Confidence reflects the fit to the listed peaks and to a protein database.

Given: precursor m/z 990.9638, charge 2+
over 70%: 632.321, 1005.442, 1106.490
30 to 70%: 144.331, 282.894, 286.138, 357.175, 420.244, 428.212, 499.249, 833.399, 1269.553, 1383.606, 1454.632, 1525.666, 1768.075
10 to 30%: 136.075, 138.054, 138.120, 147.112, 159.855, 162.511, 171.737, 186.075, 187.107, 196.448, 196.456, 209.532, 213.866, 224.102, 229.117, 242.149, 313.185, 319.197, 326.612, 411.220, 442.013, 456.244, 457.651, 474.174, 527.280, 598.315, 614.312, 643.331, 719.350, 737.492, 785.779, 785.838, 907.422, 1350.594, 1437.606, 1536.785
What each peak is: 147.11 y1 +K; 319.20 y3 +AT; 420.24 y4 +T; 632.32 y6 +PD; 719.35 y7 +S; 833.40 y8 +N; 1005.44 y10 +GD; 1106.49 y11 +T; 1269.55 y12 +Y; 1383.61 y13 +N; 1454.63 y14 +A; 1525.67 y15 +A; 456.24 b5; 527.28 b6 +A; 598.32 b7 +A; 614.31 y6-18; 1437.61 y14-17; 187.11 a2; 229.12 int DL; 242.15 int LGA; 286.14 int DLG; 313.19 int LGAA; 357.18 int DLGA; 136.08 Y immonium
Top candidate: VDLGAAANYTGDNSPDTATK
How sure: 99%
Calculated mass: 1979.9072 Da
Mass error: +2.9 ppm
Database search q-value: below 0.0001
Protein: Clathrin interactor 1a (clint1a, A0A671Z374)
Residues: 286-305
Measured neutral mass: 1979.913 Da
Residues the ladder does not order: V1-A5, G11-D12, P15-D16, A18-T19

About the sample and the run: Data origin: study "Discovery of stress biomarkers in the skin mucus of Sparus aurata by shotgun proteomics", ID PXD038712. Taxonomy: Sparus aurata. Conditions of this sample: material: skin mucus; treatment: hypoxia. Peptides were generated by digestion with trypsin. The instrument was Q Exactive.